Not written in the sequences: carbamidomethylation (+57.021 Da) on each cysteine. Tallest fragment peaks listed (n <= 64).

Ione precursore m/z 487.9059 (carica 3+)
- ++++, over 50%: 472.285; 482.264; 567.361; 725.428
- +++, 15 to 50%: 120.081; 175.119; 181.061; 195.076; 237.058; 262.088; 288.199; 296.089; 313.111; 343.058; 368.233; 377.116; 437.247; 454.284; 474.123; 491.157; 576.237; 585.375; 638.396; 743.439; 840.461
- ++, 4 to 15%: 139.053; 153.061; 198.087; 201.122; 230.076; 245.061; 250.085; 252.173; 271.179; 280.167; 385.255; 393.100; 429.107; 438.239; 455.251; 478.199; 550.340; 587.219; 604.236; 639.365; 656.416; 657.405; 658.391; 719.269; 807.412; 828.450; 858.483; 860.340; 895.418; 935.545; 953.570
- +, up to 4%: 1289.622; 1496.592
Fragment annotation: 175.119 [y1 +R], 288.199 [y2 +L], 385.255 [y3 +P], 472.285 [y4 +S], 585.375 [y5 +L], 656.416 [y6 +A], 743.439 [y7 +S], 858.483 [y8 +D], 262.088 [b2 +NM(+15.99)], 377.116 [b3 +D], 491.157 [b4 +N], 604.236 [b5 +L], 719.269 [b6 +D], 271.179 [y2-NH3], 368.233 [y3-NH3], 454.284 [y4-H2O], 567.361 [y5-H2O], 638.396 [y6-H2O], 725.428 [y7-H2O], 840.461 [y8-H2O], 198.087 [b2-CH4SO], 245.061 [b2-NH3], 474.123 [b4-NH3], 587.219 [b5-NH3], 230.076 [int. DN]
Peptide candidates:
1. NM(+15.99)DNLDSALSPLR - 99%
Error: +2.0 ppm
Order taken from the database: N1-M2

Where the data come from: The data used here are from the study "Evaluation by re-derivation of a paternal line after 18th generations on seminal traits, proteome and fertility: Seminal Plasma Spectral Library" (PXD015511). The specimen is from Oryctolagus cuniculus. Recorded for this sample: strain: paternal line R; material: seminal plasma; extract: 1D SDS-PAGE gel slices, in-gel trypsin digest. The protease here was trypsin. Run on TripleTOF 5600.